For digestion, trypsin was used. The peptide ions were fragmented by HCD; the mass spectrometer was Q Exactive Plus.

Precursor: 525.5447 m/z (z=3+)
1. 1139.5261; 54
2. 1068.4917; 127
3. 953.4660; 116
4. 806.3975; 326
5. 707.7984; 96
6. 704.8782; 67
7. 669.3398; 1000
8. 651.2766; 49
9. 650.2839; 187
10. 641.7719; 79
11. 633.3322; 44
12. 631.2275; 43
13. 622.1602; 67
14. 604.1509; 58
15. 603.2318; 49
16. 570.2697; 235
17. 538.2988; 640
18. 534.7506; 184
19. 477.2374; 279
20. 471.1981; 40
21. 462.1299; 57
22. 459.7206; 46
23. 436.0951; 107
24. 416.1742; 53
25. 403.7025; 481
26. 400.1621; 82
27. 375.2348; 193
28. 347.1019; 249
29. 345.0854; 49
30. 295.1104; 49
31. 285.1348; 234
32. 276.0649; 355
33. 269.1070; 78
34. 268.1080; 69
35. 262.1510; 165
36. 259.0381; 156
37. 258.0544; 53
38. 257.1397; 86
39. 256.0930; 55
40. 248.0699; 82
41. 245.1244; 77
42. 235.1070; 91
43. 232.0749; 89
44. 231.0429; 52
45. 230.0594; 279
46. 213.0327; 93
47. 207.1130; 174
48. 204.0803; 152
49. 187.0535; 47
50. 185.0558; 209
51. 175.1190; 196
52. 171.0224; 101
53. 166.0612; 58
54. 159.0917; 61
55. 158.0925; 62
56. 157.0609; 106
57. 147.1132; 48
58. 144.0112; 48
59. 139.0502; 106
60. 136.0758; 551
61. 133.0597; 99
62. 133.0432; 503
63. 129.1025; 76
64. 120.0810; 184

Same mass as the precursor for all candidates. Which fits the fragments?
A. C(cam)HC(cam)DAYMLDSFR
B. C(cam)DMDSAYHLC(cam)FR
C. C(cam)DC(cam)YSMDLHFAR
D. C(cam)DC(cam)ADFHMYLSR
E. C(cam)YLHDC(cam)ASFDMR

D, i.e. C(cam)DC(cam)ADFHMYLSR.

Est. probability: 99%
Assigned peaks: 120.0810: imm F, 133.0432: a1+, 136.0758: imm Y, 158.0925: y1-NH3+, 175.1190: y1+, 204.0803: internal-C(cam)A-CO, 232.0749: internal-C(cam)A, 245.1244: y2-NH3+, 248.0699: a2+, 257.1397: internal-FH-CO, 258.0544: b2-H2O+, 262.1510: y2+, 269.1070: internal-HM, 276.0649: b2+, 285.1348: internal-FH, 295.1104: internal-MY, 347.1019: internal-DC(cam)A, 375.2348: y3+, 400.1621: internal-DFH, 403.7025: y6++, 416.1742: internal-FHM, 436.0951: b3+, 462.1299: internal-DC(cam)AD, 471.1981: internal-ADFH, 477.2374: y7++, 534.7506: y8++, 538.2988: y4+, 570.2697: y9++, 604.1509: b5-H2O+, 622.1602: b5+, 641.7719: y10-NH3++, 650.2839: y10++, 669.3398: y5+, 707.7984: y11++, 806.3975: y6+, 953.4660: y7+, 1068.4917: y8+, 1139.5261: y9+